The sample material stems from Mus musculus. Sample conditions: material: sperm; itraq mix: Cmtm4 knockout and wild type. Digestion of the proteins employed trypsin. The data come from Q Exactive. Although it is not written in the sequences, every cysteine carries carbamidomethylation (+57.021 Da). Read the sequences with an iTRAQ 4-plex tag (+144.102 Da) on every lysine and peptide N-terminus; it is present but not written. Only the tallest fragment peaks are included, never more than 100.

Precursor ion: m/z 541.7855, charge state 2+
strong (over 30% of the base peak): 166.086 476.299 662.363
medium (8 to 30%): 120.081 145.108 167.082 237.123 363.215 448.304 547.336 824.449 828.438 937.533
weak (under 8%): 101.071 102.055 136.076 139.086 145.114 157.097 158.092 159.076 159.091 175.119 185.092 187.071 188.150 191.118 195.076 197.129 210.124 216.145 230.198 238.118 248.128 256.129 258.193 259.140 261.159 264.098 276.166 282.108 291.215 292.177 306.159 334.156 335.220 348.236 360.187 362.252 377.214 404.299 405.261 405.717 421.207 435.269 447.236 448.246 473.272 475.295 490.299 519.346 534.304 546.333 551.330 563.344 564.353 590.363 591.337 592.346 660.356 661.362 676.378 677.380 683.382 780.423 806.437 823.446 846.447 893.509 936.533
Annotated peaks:
| m/z | ion |
|---|---|
| 166.086 | y1+ +F |
| 237.123 | y2+ +A |
| 421.207 | y4+ +PS |
| 216.145 | b1+ +A |
| 363.215 | b2+ +F |
| 476.299 | b3+ +L |
| 547.336 | b4+ +A |
| 662.363 | b5+ +D |
| 846.447 | b7+ +PS |
| 828.438 | b7-H2O+ |
| 188.150 | a1+ |
| 335.220 | a2+ |
| 448.304 | a3+ |
| 157.097 | internal-PS-CO |
| 159.076 | internal-SA |
| 167.082 | internal-PS-H2O |
| 185.092 | internal-PS |
| 187.071 | internal-AD |
| 238.118 | internal-PSA-H2O |
| 256.129 | internal-PSA |
| 261.159 | internal-FL |
| 120.081 | immonium F |
| 145.108 | intact tag |
Interpretation: AFLADPSAF (0.99)
Modified residues: only the fixed ones | Chemical formula: C49[13C]3H75N10[15N]O14 | Calculated mass: 1081.5566 Da | Error: -0.1 ppm | Explained intensity: 66% | Bonds covered: 7 of 8 | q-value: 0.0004 | Neutral mass: 1081.556 Da | Termini: one end was not made by the enzyme | Residues whose order the peaks leave open: P6-S7